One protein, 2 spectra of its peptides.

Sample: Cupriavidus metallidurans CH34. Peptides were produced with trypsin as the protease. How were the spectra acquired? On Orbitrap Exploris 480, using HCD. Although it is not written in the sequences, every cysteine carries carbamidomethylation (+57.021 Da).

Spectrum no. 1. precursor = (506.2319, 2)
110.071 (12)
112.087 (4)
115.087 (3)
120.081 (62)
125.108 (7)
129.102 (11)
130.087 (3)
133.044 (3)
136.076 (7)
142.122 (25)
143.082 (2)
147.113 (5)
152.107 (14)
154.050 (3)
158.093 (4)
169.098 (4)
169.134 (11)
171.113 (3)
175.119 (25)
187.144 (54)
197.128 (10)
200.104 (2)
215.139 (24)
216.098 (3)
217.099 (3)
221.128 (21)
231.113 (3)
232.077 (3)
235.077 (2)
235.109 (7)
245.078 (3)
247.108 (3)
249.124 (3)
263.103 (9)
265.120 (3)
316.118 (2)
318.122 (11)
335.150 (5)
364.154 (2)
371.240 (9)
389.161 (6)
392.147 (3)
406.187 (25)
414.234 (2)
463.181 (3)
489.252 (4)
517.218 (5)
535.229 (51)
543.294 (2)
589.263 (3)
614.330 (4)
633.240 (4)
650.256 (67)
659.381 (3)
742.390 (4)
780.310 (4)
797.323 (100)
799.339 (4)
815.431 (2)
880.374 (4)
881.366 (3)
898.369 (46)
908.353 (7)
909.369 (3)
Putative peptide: LTFDEACR (0.99)
Ion assignments: y(6) 797.323, y(5) 650.256, imm. F 120.081, a(2) 187.144, y(4) 535.229, y(7) 898.369, y(1) 175.119, y(3) 406.187, b(2) 215.139, int TF-CO 221.128, y(2)-NH3 318.122, b(2)-H2O 197.128, int FD 263.103, int FD-CO 235.109, y(3)-NH3 389.161, y(4)-H2O 517.218, y(2) 335.150, y(1)-NH3 158.093, imm. R-NH3 112.087, int TF 249.124, int AC 232.077, int FDE 392.147, int TF-H2O 231.113, imm. C(cam) 133.044, int DE 245.078, int FDEA 463.181

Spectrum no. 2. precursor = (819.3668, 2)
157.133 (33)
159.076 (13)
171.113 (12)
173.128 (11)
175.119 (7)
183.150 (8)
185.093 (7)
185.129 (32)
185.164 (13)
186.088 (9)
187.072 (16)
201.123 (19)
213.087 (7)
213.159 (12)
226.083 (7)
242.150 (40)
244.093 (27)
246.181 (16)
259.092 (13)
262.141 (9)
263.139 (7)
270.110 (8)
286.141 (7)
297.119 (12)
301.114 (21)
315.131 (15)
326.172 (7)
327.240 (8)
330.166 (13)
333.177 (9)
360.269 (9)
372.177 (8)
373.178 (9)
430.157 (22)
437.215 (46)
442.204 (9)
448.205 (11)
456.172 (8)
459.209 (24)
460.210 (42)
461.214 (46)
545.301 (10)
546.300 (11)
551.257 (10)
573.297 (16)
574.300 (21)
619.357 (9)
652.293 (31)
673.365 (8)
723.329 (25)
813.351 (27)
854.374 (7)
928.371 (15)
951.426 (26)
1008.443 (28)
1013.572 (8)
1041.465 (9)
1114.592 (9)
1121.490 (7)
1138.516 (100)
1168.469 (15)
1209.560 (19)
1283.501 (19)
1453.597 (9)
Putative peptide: ALGLDCGPMAGFDADK (0.99)
Ion assignments: b(3) 242.150, a(2) 157.133, b(2) 185.129, y(6) 652.293, y(10) 1008.443, y(9) 951.426, y(7) 723.329, y(12) 1283.501, y(11) 1168.469, y(4) 448.205, y(3) 333.177, y(14) 1453.597, y(2) 262.141, y(8) 854.374, int GLD 286.141

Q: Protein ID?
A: Putative NADH dehydrogenase/NAD(P)H nitroreductase Rmet_1009 (rutE, Q1LPN1).

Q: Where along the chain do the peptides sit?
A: ALGLDCGPMAGFDADK (137-152), LTFDEACR (186-193).

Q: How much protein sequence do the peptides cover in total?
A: The peptides include 24 of the 195 residues of the protein (12%).